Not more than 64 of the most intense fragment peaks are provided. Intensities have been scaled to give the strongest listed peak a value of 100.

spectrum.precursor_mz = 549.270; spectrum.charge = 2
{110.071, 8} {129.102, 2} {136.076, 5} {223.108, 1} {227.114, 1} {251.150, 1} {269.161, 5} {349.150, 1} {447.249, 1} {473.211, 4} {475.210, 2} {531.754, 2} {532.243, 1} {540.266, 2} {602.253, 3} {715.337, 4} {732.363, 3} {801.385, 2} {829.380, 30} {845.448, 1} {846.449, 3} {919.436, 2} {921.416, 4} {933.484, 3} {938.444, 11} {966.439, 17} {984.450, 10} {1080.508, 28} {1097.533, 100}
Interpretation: SRNDELNHL, 99%
Calculated mass: 1096.5261 Da
Bonds covered: 5 of 8
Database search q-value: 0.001
From protein: E3 ubiquitin-protein ligase RNF213 (RNF213, Q63HN8)
Protein positions: 4190-4198
Protein's organism: Homo sapiens
Neutral mass: 1096.525 Da
Residues the ladder does not order: S1-D4
Fragment assignments: {"imm. H": 110.071, "b2-NH3": 227.114, "y2-H2O": 251.150, "y2": 269.161, "b4": 473.211, "b8-NH3++": 475.210, "prec-H2O++": 540.266, "b5": 602.253, "b6": 715.337, "a7": 801.385, "b7": 829.380, "a8": 938.444, "b8": 966.439, "prec": 1097.533}

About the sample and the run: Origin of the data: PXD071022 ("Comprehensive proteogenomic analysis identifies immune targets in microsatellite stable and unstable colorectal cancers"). The biological source of the sample is Homo sapiens. Recorded for this sample: material: primary tumor tissue (colon); clinical group: colorectal adenocarcinoma; extract: HLA class I peptides (W6/32 immunoprecipitation). Keep in mind that nobody digested this sample with a protease before measuring it. Measurements were performed with Orbitrap Ascend as the instrument.